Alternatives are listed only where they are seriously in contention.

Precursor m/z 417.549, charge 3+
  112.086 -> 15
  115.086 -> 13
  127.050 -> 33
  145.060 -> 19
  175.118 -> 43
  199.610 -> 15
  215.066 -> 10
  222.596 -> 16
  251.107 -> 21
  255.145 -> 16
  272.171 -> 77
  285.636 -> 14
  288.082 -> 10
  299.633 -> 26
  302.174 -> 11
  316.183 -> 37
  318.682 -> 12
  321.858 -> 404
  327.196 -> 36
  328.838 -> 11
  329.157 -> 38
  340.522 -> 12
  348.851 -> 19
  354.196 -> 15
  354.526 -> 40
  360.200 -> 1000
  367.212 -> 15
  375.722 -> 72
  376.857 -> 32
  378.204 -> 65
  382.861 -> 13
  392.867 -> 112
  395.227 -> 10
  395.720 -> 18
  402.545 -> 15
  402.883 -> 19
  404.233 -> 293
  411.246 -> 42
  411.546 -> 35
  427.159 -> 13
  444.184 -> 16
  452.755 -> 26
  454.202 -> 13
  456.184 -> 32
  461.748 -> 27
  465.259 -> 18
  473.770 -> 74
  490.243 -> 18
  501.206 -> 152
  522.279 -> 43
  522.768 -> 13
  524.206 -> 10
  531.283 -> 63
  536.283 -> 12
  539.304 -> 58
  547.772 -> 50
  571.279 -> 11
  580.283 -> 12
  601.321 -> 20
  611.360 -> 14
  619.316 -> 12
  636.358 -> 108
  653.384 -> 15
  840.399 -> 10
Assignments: 175.118 y1, 272.171 y2, 653.384 y5, 327.196 y5++, 375.722 y6++, 404.233 y7++, 321.858 y8+++, 360.200 y9+++, 288.082 b2, 444.184 b3, 222.596 b3++, 501.206 b4, 251.107 b4++, 299.633 b5++, 490.243 b8++, 255.145 y2-NH3, 411.246 y3-NH3, 539.304 y4-NH3, 636.358 y5-NH3, 318.682 y5-NH3++, 367.212 y6-NH3++, 395.720 y7-NH3++, 473.770 y8-NH3++, 531.283 y9-NH3++, 427.159 b3-NH3, 145.060 a1, 411.546 precursor-H2O+++, 329.157 internal-DRG, 112.086 immonium R-NH3
Peptide call: (+57.02)-DDRGPPQRPR - 40%; alternatively DD(+57.02)RGPPQRPR - 20%; alternatively D(+57.02)DRGPPQRPR - 10%; alternatively something else - 30%
These differ only in where the modification sits.

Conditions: The origin of the sample is Mus musculus. Recorded for this sample: material: keratinocytes; genotype: Cre-inducible TurboID-MAP3K1 transgenic. Proteolysis was carried out with trypsin. Data were collected with HCD fragmentation on Orbitrap Eclipse.